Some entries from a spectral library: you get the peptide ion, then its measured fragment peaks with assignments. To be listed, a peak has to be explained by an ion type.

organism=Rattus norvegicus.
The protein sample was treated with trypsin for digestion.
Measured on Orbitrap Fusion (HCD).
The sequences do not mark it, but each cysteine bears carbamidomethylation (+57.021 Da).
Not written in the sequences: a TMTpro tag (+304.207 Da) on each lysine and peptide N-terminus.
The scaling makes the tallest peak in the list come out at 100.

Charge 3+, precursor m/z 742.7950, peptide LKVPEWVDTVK
451.32(100) y(1); 305.21(39) cleaved tag;
588.38(39) b(5)++; 425.80(37) b(2)++;
475.34(28) b(3)++; 418.30(27) b(1);
651.44(27) y(3); 766.46(21) y(4);
949.67(16) b(3); 390.30(15) a(1);
550.39(12) y(2); 850.60(12) b(2);
1277.70(10) y(8); 413.18(9) internal PEW;
159.09(9) Imm-W; 788.97(9) b(8)++ isotope;
788.47(8) b(8)++
Confidence in the match: 99%

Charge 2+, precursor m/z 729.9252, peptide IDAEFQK
451.32(100) y(1); 533.33(89) b(2);
305.21(86) cleaved tag; 733.40(67) b(4);
418.30(51) b(1); 726.45(35) y(3);
579.38(32) y(2); 390.30(31) a(1);
880.47(30) b(5); 604.36(27) b(3);
926.53(23) y(5); 562.35(19) y(2)-NH3;
1008.53(19) b(6); 120.08(18) Imm-F;
705.41(17) a(4); 852.48(16) a(5);
855.49(11) y(4); 561.37(9) y(2)-H2O;
576.37(7) a(3); 1041.55(7) y(6);
316.11(5) internal DAE
Confidence in the match: 90%
Also possible: LDAEFQK, 10%

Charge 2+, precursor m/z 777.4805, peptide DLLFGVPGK
605.39(100) y(3); 420.24(65) b(1);
533.32(40) b(2); 850.50(38) b(5);
646.41(32) b(3); 451.32(24) y(1);
949.57(17) b(6); 793.48(17) b(4);
305.21(11) cleaved tag; 921.57(11) a(6);
618.41(8) a(3); 508.34(8) y(2);
505.33(7) a(2); 761.48(6) y(5);
120.08(5) Imm-F; 704.46(4) y(4);
908.55(4) y(6); 765.48(3) a(4);
587.38(2) y(3)-H2O; 261.16(1) internal LF;
233.17(1) internal LF-CO
Confidence in the match: 99%